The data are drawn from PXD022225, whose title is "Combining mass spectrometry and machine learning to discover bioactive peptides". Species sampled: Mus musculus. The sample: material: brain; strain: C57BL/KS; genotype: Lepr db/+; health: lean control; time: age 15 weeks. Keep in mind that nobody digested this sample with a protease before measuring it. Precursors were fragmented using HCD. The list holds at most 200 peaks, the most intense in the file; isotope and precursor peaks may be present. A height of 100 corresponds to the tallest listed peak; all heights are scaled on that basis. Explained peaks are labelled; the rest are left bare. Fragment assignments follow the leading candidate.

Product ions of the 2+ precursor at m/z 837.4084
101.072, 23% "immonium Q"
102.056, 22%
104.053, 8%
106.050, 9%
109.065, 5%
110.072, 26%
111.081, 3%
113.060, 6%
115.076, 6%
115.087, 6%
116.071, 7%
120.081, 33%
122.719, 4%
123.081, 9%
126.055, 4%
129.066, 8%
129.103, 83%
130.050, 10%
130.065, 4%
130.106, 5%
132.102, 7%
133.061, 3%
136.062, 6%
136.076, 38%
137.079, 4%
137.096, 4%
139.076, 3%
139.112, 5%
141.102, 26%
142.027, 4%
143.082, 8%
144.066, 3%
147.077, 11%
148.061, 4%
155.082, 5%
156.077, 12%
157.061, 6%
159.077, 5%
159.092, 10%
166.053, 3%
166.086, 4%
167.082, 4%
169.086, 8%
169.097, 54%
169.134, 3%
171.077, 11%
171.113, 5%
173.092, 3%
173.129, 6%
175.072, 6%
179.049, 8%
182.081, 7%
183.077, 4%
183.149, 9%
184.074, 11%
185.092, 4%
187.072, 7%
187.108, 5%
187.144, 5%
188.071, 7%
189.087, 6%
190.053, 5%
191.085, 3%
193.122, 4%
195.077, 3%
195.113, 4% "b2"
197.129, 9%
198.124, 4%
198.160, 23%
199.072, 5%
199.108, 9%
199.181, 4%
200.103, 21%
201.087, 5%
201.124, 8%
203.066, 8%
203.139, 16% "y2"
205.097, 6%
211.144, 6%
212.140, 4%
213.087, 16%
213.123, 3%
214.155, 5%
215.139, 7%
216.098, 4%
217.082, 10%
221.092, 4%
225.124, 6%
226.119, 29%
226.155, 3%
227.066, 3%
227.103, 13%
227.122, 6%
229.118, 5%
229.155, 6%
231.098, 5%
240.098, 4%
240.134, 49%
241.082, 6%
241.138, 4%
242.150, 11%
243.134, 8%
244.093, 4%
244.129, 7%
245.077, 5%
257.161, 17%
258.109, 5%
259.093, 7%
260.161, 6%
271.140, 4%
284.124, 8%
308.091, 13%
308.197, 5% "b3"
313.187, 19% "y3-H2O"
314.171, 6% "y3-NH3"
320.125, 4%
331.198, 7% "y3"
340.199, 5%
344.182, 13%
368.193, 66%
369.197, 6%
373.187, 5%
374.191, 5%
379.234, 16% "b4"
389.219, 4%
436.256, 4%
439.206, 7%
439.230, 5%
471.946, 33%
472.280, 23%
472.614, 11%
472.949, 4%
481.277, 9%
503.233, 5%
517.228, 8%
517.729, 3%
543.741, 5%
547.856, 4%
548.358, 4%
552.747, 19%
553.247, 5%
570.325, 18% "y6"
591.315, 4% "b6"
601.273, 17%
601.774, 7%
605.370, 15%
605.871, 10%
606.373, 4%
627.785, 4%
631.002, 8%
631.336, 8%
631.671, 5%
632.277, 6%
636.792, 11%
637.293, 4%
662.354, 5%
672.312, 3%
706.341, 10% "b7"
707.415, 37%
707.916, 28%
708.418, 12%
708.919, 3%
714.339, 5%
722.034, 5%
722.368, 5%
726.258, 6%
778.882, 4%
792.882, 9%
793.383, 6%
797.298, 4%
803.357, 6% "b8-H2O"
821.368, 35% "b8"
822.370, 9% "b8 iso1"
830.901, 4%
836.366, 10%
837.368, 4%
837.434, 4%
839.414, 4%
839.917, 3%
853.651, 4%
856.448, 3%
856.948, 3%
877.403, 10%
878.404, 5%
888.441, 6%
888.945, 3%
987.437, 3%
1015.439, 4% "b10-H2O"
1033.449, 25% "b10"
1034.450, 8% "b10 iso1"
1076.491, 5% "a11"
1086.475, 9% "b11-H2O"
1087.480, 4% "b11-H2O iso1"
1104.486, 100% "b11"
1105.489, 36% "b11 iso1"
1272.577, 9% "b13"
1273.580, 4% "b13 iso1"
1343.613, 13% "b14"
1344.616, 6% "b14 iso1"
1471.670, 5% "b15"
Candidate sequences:
* PPLAPDDDPDAPAAQLA | near certain
Error: +4.7 ppm
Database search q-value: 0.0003
Protein: ProSAAS (Pcsk1n, Q9QXV0)
Organism: Mus musculus